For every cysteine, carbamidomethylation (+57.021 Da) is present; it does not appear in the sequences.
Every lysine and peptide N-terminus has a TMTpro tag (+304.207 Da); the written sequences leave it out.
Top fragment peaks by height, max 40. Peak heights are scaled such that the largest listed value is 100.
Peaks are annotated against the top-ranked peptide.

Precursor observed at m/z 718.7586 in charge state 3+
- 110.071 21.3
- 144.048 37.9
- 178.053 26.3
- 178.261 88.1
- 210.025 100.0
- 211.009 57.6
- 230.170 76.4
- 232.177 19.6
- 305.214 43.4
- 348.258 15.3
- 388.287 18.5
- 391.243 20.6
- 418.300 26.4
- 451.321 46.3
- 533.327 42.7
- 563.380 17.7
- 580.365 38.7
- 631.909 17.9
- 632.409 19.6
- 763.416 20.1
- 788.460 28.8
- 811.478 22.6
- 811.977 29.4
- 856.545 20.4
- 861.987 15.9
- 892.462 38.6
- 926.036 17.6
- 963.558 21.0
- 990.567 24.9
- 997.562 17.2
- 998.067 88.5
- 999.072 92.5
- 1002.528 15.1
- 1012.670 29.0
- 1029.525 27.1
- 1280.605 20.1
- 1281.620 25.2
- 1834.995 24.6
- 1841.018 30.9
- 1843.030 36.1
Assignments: 451.321 = y1 +K, 580.365 = y2 +E, 1012.670 = y3 +K, 563.380 = y4^2+ +L, 631.909 = y5^2+ +H, 811.478 = y8^2+ +TEE, 418.300 = b1 +L, 533.327 = b2 +D, 763.416 = b4 +TE, 892.462 = b5 +E, 1029.525 = b6 +H, 110.071 = immonium H, 305.214 = tag ion, 632.409 = y5^2+ isotope, 811.977 = y8^2+ isotope
Match: LDTEEHLKEK - 0.99
Elemental formula: C77[13C]21H163N17[15N]6O29
Precursor error: +1.2 ppm
Matched intensity: 32%
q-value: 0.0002
Protein's organism: Mus musculus
Observed mass: 2153.254 Da

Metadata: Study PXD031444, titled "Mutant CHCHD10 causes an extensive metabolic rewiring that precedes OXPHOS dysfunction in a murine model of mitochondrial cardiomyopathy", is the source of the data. The sample was taken from Mus musculus. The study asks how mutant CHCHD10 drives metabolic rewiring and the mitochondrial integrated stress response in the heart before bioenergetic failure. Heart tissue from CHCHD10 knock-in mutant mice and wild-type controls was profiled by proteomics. Conditions of this sample: material: heart. Proteins were subjected to digestion with trypsin. Fragmentation by HCD; spectra measured on Orbitrap Fusion Lumos.